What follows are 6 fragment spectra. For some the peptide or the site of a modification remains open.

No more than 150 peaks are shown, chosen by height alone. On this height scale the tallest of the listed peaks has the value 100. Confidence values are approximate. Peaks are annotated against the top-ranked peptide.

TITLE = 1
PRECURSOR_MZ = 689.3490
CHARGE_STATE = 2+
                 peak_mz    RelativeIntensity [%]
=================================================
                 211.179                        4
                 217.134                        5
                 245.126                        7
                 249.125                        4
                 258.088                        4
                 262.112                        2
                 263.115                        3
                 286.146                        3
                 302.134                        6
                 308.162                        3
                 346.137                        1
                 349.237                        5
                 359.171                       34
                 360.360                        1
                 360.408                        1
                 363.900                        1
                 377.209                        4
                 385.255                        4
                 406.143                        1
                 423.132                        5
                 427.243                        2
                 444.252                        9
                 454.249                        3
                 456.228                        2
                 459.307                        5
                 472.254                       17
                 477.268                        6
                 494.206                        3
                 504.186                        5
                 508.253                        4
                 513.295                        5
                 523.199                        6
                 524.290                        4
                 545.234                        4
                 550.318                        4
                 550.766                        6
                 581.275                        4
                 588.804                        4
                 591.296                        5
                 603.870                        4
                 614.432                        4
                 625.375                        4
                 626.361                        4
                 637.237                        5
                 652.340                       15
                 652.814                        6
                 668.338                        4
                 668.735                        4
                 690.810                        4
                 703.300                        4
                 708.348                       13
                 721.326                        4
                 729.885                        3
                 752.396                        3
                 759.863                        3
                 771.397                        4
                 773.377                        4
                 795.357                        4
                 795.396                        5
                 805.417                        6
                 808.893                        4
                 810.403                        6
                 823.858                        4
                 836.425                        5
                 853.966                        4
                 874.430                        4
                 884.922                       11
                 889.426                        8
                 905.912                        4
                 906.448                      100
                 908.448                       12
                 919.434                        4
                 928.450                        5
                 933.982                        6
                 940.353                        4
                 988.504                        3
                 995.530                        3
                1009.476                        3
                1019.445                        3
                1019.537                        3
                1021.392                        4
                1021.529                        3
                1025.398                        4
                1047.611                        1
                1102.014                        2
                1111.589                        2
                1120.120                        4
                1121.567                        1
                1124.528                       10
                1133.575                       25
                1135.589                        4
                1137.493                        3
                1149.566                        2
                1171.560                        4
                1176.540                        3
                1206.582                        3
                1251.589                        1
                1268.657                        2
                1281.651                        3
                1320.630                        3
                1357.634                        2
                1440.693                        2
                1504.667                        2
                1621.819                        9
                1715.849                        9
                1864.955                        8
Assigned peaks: y3 = 385.255 | y5 = 708.348 | y7 = 906.448 | y8 = 1019.537 | y9 = 1133.575 | b2 = 245.126 | b3 = 359.171 | b4 = 472.254 | y7-NH3 = 889.426 | b4-H2O = 454.249 | b6-H2O = 652.340 | a2 = 217.134
Best hit: PFNLPTYC(cam)PLR
Confidence in the match: near certain
Formula: C64H96N16O16S
Monoisotopic mass: 1376.6911 Da
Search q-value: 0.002
Taxon: Mus musculus
Residues whose order the peaks leave open: P1-F2, P5-T6, Y7-C8, P9-R11

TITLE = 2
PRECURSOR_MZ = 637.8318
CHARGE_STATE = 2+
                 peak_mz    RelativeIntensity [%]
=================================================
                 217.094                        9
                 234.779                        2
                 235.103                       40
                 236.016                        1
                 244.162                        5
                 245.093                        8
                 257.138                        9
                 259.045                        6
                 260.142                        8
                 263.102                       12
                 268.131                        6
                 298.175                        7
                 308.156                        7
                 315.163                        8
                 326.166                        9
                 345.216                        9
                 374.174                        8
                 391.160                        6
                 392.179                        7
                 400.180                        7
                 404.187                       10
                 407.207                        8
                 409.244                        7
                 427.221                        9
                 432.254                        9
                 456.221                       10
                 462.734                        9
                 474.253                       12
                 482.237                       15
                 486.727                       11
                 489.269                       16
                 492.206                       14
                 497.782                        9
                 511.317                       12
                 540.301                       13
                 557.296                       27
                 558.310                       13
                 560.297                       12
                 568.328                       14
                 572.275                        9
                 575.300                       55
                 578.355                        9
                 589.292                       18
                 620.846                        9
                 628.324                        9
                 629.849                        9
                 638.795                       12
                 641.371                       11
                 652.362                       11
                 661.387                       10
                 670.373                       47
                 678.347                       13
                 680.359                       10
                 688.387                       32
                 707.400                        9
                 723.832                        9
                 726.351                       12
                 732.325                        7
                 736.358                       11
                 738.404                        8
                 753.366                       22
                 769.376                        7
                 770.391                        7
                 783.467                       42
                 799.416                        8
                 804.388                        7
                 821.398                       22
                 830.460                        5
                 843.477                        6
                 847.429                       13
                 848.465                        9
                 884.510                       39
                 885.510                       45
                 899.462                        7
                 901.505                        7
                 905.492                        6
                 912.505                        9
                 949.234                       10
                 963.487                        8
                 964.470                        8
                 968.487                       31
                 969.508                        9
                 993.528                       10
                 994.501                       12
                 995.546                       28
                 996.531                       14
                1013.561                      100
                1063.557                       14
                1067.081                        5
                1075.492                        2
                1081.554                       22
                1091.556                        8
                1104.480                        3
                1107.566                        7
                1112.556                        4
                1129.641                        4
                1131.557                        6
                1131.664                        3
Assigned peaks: nothing assigned
Best hit: not identified

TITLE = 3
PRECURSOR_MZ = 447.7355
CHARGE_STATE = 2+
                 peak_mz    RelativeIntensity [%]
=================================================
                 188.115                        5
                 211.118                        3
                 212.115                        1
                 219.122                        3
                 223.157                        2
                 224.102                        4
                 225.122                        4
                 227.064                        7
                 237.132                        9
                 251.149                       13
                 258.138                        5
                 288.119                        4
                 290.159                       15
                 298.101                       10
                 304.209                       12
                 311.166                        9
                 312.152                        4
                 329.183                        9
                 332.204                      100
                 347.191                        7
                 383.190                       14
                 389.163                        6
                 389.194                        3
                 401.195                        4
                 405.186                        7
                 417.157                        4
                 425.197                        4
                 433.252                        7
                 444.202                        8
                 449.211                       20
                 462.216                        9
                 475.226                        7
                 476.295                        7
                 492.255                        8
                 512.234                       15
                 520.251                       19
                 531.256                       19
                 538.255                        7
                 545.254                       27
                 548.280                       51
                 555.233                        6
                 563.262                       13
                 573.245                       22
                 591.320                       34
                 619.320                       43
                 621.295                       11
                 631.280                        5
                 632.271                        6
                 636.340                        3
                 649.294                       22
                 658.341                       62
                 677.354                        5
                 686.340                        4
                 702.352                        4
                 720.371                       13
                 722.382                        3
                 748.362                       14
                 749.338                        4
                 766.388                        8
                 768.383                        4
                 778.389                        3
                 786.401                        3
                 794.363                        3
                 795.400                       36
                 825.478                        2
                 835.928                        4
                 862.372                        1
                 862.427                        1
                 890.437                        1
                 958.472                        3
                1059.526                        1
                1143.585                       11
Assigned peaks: y3 = 347.191 | y4 = 462.216 | y5 = 545.254 | y6 = 658.341 | y7 = 795.400 | b2 = 237.132 | b4 = 433.252 | b5 = 548.280 | b6 = 619.320 | b7 = 748.362 | y3-H2O = 329.183 | y4-H2O = 444.202 | y7-H2O++ = 389.194 | b2-H2O = 219.122 | b3-H2O = 332.204 | a6 = 591.320 | internal HL = 251.149 | internal LT(-h2o)D = 312.152 | internal LT(-h2o)DA = 383.190 | internal HLT(-h2o)D = 449.211
Best hit: VHLT(-h2o)DAEK
Confidence in the match: long shot
Lower-ranked matches: VHLTD(-h2o)AEK [long shot]
The site of the modification is ambiguous.

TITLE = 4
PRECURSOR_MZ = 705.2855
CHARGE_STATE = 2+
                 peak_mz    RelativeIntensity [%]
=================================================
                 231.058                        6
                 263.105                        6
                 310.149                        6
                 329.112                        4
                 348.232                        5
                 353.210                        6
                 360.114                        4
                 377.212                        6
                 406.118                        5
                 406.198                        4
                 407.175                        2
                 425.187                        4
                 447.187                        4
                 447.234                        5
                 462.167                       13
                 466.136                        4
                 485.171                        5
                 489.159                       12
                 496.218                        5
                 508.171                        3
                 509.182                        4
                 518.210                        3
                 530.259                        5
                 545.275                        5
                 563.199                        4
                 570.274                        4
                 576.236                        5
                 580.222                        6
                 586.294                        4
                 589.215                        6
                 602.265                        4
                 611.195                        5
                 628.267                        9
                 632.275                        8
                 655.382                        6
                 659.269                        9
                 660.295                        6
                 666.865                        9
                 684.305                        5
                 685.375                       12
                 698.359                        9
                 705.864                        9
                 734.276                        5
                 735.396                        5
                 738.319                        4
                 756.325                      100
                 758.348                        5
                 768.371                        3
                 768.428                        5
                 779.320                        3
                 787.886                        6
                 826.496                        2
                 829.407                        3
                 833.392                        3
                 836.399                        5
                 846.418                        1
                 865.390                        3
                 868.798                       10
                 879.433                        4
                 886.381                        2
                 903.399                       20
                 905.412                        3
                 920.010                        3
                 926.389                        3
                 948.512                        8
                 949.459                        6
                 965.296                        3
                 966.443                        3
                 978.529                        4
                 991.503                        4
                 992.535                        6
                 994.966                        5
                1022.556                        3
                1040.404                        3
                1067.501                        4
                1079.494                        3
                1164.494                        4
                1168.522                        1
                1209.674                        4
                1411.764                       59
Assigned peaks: y3 = 310.149 | y5 = 496.218 | y6 = 659.269 | y7 = 756.325 | y8 = 903.399 | y4-H2O = 407.175 | y7-H2O = 738.319 | b4-H2O = 489.159 | internal PYAD = 447.187
Best hit: EDDFFPYADGPH
Confidence in the match: very likely
Formula: C65H80N14O22
Monoisotopic mass: 1408.5572 Da
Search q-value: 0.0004
Taxon: Mus musculus
Residues whose order the peaks leave open: E1-F4, A8-D9, G10-H12

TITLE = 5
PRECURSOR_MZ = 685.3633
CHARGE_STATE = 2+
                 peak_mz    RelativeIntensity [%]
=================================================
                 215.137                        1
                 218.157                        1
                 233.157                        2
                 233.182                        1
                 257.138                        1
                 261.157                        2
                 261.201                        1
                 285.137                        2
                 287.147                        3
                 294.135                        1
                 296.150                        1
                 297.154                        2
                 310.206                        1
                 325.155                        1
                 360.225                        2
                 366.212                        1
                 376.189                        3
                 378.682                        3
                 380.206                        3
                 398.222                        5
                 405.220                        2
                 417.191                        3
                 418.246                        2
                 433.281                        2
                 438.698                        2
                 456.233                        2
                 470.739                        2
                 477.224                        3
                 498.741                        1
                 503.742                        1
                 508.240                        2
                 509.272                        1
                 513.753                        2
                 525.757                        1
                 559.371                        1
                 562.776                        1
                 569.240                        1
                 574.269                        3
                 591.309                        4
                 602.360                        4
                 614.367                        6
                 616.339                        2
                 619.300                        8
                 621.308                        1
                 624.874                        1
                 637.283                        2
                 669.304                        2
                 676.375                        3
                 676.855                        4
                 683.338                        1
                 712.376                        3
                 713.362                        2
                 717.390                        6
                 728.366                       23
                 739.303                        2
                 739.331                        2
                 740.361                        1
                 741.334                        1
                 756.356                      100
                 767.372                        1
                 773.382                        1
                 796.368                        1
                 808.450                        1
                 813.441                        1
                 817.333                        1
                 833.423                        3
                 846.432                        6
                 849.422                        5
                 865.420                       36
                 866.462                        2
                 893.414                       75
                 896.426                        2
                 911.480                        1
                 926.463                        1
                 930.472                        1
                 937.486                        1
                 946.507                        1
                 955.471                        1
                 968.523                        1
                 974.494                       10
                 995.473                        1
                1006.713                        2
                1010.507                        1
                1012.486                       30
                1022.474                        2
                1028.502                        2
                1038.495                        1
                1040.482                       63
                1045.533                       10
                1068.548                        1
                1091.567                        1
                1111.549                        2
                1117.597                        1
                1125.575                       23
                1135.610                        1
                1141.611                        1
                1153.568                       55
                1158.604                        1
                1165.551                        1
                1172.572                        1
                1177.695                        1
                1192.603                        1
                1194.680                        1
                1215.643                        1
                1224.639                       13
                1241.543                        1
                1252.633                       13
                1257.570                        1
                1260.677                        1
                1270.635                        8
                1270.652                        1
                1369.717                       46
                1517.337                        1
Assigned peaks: y5 = 614.367 | b4 = 619.300 | b5 = 756.356 | b5++ = 378.682 | b6 = 893.414 | b7 = 1040.482 | b8 = 1153.568 | b9 = 1252.633 | b2-NH3 = 287.147 | b5-NH3 = 739.331 | b6-NH3++ = 438.698 | b7-H2O = 1022.474 | a3 = 405.220 | a5 = 728.366 | a6 = 865.420 | a7 = 1012.486 | a8 = 1125.575 | a9 = 1224.639 | precursor = 1369.717 | internal HF-CO = 257.138 | internal HF = 285.137 | internal FLV = 360.225
Best hit: FREWHHFLVV
Confidence in the match: near certain
Formula: C68H92N18O13
Monoisotopic mass: 1368.7091 Da
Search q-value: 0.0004
Taxon: Mus musculus
Residues whose order the peaks leave open: F1-W4

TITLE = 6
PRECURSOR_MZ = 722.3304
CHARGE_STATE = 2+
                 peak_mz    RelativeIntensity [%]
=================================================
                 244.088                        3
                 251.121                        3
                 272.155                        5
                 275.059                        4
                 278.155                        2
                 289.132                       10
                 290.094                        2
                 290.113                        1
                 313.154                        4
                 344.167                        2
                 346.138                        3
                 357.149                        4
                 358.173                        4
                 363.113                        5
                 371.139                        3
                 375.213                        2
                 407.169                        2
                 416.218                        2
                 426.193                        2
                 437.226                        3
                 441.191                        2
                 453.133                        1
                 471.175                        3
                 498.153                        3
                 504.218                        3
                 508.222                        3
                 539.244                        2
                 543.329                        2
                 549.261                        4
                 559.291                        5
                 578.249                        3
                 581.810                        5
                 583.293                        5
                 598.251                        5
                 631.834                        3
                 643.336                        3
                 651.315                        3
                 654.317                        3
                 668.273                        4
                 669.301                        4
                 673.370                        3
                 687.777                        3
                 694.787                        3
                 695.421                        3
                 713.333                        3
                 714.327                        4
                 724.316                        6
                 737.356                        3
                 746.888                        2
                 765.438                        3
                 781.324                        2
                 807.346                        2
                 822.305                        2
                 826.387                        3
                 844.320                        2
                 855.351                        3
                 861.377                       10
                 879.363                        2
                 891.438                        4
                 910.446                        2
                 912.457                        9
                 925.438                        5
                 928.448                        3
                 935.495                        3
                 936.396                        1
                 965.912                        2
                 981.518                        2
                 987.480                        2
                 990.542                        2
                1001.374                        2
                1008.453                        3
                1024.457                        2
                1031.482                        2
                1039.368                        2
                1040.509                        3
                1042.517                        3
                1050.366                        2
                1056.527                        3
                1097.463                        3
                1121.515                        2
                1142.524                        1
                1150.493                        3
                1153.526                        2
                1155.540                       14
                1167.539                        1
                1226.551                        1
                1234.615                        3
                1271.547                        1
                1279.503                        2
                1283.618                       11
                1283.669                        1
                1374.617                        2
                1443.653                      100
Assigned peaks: y2 = 278.155 | y5 = 583.293 | y8 = 912.457 | y9 = 1040.509 | y10 = 1155.540 | y11 = 1283.618 | b2 = 289.132 | b7 = 861.377 | b8 = 1008.453 | b6-H2O = 714.327 | b9-H2O++ = 539.244 | precursor-H2O++ = 713.333
Best hit: C(cam)KN(deam)QSLEFSAMK
Confidence in the match: very likely
Formula: C60H98N16O21S2
Monoisotopic mass: 1442.6534 Da
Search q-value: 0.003
Residues whose order the peaks leave open: S5-E7, S9-A10, M11-K12

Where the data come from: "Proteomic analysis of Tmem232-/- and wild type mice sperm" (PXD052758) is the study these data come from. Source organism: Mus musculus. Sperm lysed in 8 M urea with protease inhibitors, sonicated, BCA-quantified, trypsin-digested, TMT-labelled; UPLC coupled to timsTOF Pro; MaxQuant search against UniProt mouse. The protease used was trypsin. Instrument = timsTOF Pro. The software merged each recognised isotope cluster into one peak at charge 1.